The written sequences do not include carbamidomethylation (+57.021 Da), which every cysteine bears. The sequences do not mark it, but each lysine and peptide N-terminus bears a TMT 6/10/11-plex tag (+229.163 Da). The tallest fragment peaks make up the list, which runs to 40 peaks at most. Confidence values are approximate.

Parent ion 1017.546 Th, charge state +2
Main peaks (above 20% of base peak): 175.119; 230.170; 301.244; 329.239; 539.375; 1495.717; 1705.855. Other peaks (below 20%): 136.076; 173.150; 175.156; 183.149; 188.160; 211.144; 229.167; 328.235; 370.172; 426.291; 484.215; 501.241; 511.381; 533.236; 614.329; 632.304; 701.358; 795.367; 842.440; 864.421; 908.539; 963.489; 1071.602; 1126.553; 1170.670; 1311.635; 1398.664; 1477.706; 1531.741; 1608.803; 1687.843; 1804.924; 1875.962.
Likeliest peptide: VPIPSGQYVYSLPNDR
Estimated probability: 99%
Share of listed intensity explained: 95%
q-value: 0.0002
Protein's organism: Staphylococcus aureus
Precursor neutral mass: 2033.077 Da
Residues the ladder does not order: G6-Q7, P13-D15
Fragment ions: 175.119: y(1) +R, 501.241: y(4) +PND, 614.329: y(5) +L, 701.358: y(6) +S, 864.421: y(7) +Y, 963.489: y(8) +V, 1126.553: y(9) +Y, 1311.635: y(11) +GQ, 1398.664: y(12) +S, 1495.717: y(13) +P, 1608.803: y(14) +I, 1705.855: y(15) +P, 329.239: b(1) +V, 426.291: b(2) +P, 539.375: b(3) +I, 908.539: b(7), 1071.602: b(8) +Y, 1170.670: b(9) +V, 484.215: y(4)-NH3, 1477.706: y(13)-H2O, 1687.843: y(15)-H2O, 301.244: a(1), 511.381: a(3), 183.149: int. PI-CO, 211.144: int. PI, 370.172: int. PSGQ, 533.236: int. PSGQY, 632.304: int. PSGQYV, 136.076: immonium Y, 230.170: intact tag

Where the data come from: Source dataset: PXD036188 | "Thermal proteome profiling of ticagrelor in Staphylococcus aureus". The sample analysed here came from Staphylococcus aureus. Experimental condition: tmt mix: ticagrelor doses and temperatures (2D thermal proteome profiling). Digestion: trypsin. Instrument for these spectra: Q Exactive.